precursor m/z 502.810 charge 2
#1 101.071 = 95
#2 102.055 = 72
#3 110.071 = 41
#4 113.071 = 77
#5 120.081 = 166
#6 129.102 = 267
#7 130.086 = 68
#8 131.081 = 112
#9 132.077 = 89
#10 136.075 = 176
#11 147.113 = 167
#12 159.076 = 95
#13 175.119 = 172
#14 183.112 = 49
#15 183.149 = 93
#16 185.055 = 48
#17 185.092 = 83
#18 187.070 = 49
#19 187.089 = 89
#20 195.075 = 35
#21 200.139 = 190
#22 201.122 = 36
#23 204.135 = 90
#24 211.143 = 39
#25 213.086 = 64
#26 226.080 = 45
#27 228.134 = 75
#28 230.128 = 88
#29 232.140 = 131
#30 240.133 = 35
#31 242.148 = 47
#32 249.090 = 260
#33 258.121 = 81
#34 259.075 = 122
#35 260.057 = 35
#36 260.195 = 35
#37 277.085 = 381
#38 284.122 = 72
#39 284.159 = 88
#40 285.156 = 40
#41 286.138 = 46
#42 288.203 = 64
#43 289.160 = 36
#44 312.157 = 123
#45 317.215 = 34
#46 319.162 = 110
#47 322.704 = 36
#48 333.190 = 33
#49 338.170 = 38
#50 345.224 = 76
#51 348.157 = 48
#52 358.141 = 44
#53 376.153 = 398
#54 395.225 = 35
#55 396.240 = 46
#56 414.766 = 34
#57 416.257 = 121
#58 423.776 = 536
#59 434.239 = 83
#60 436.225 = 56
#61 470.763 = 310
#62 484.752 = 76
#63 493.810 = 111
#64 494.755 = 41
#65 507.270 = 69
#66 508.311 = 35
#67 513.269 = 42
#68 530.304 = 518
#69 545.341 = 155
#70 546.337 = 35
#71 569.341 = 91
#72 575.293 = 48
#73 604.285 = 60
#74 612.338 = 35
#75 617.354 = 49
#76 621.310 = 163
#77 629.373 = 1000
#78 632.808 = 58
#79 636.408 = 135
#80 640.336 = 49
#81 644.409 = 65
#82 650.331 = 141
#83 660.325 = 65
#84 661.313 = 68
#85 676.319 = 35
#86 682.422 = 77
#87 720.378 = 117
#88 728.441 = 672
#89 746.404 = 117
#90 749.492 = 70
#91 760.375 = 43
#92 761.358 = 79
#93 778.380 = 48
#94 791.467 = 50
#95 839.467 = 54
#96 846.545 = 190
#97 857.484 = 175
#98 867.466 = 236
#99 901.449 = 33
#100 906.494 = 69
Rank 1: GTPIKITFK - very high
Modifications: none | Molecular formula: C48H81N11O12 | Intensity explained: 18% | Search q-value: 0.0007 | Precursor neutral mass: 1003.605 Da
Marked peaks: 423.776 y7++ | 129.102 y1-H2O | 846.545 y7 | 147.113 y1 | 120.081 immonium F | 636.408 y5 | 131.081 a2 | 493.810 parent-H2O++ | 159.076 b2 | 228.134 a3 | 749.492 y6 | 130.086 y1-NH3 | 508.311 y4 | 395.225 y3 | 414.766 y7-H2O++
Likely co-fragmented peptide: M(+15.99)EVVNALGR (2+), giving 175.119 y1 | 232.140 y2 | 277.085 b2 | 345.224 y3 | 376.153 b3 | 530.304 y5 | 629.373 y6 | 728.441 y7 | 857.484 y8

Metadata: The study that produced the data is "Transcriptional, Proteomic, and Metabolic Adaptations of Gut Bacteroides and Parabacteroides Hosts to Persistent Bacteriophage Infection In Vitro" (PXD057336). Cleaved with trypsin. These are HCD spectra acquired on Orbitrap Exploris 480.